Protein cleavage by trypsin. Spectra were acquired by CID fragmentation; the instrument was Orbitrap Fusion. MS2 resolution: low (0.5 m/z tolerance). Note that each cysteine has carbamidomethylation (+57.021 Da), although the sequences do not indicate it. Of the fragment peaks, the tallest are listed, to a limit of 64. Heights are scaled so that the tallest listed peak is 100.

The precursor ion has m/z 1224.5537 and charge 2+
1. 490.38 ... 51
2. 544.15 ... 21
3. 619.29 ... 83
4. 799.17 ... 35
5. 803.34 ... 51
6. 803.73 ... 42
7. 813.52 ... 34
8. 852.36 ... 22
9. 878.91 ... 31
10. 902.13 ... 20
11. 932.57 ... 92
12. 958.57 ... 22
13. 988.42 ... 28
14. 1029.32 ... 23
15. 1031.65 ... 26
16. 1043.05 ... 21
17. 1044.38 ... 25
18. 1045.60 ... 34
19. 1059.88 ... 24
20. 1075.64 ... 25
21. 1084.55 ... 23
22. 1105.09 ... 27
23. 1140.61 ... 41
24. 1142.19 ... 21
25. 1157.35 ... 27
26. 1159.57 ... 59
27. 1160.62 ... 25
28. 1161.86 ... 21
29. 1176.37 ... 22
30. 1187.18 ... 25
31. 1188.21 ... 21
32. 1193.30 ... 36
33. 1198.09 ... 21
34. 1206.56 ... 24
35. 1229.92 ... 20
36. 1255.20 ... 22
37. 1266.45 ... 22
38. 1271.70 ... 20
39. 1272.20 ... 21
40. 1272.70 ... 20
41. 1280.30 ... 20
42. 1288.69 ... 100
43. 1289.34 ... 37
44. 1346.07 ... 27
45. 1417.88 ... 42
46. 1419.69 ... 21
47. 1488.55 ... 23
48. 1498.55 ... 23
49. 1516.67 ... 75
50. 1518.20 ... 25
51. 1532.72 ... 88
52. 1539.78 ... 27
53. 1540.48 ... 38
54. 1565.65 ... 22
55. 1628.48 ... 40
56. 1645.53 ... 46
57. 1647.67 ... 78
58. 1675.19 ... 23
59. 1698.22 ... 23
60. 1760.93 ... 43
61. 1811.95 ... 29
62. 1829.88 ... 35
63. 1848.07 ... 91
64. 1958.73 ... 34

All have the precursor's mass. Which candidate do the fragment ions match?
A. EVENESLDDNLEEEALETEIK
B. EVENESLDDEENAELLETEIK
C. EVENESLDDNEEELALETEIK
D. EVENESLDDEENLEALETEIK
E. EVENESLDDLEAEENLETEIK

Answer: D
How many b and y ions does each candidate match? 16 for A, 15 for B, 14 for C, 18 for D and 12 for E.

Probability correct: 99%
Labelled peaks:
y4	490.38
y5	619.29
y7	803.34
y8	932.57
b9	1031.65
y9	1045.60
y10	1159.57
y11-17 or b11-18	1271.70
y11	1288.69
b11	1289.34
y12	1417.88
b13-18	1498.55
b13	1516.67
y13	1532.72
b14	1645.53
y14	1647.67
y15	1760.93
b16	1829.88
y16	1848.07
b17	1958.73